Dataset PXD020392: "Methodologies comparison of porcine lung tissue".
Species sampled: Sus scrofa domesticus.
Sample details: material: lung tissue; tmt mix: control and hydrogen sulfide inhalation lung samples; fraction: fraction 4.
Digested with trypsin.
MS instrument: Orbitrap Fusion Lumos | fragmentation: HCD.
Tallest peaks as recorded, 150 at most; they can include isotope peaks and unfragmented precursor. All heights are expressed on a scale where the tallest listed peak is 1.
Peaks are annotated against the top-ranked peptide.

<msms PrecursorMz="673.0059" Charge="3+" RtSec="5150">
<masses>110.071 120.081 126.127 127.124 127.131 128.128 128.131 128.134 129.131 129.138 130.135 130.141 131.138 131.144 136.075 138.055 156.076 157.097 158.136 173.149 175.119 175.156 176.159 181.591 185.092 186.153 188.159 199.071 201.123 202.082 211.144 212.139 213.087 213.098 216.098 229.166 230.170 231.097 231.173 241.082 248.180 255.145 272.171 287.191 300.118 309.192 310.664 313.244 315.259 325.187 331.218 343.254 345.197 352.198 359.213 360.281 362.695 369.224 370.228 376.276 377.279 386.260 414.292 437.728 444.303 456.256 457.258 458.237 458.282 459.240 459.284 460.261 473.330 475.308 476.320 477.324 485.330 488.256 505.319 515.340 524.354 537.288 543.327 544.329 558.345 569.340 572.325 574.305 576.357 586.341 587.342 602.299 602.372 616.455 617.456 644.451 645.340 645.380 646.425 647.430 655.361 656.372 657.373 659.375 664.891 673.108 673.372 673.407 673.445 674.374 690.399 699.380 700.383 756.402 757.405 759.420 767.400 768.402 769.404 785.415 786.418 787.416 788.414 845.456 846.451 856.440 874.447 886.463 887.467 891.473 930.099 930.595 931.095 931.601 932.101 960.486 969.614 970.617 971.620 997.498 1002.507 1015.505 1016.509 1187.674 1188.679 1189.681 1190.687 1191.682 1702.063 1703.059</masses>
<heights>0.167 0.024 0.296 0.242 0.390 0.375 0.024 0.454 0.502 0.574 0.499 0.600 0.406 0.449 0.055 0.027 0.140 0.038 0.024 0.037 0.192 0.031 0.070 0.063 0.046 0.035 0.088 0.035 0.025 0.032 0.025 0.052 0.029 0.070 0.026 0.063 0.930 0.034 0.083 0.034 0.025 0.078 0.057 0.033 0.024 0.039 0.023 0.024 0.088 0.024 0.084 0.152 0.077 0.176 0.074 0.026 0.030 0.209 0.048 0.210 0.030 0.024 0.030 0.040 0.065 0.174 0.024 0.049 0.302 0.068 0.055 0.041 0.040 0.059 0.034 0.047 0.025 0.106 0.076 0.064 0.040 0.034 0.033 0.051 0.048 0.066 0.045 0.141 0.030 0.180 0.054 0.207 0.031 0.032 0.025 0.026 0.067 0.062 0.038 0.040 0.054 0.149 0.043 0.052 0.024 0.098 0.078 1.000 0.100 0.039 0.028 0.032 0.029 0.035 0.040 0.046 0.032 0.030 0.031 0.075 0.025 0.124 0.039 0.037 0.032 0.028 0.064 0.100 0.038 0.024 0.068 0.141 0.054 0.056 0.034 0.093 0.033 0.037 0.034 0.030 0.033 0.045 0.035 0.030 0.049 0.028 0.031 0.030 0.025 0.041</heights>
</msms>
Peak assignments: 175.12 -> y1; 272.17 -> y2; 369.22 -> y3; 456.26 -> y4; 569.34 -> y5; 656.37 -> y6; 785.42 -> y7; 886.46 -> y8; 1015.51 -> y9; 343.25 -> b1; 458.28 -> b2; 586.34 -> b3; 787.42 -> b5; 874.45 -> b6; 1002.51 -> b7; 255.15 -> y2-NH3; 352.20 -> y3-NH3; 767.40 -> y7-H2O; 997.50 -> y9-H2O; 655.36 -> b4-H2O; 769.40 -> b5-H2O; 856.44 -> b6-H2O; 315.26 -> a1; 558.35 -> a3; 759.42 -> a5; 846.45 -> a6; 230.17 -> intact tag; 126.13 -> tag reporter; 127.12 -> tag reporter; 127.13 -> tag reporter; 128.13 -> tag reporter; 128.13 -> tag reporter; 128.13 -> tag reporter; 129.13 -> tag reporter; 129.14 -> tag reporter; 130.14 -> tag reporter; 130.14 -> tag reporter; 131.14 -> tag reporter; 131.14 -> tag reporter; 231.17 -> intact tag M+1; 370.23 -> y3 M+1; 457.26 -> y4 M+1; 459.28 -> b2 M+1; 587.34 -> b3 M+1; 657.37 -> y6 M+1; 768.40 -> y7-H2O M+1; 786.42 -> y7 M+1; 788.41 -> b5 M+1; 887.47 -> y8 M+1; 1016.51 -> y9 M+1
Top hit: (+229.16)-IDQSNSQETESLSPPR, probability 99%
PTMs: a TMT 6/10/11-plex tag on the N-terminus | Elemental formula: C80[13C]4H138N23[15N]O33 | Calculated mass: 2015.9963 Da | Error: -0.2 ppm | Explained intensity: 59% | Cleavages seen: 14 of 15 | Measured neutral mass: 2015.996 Da | Order not shown by the fragments: S4-N5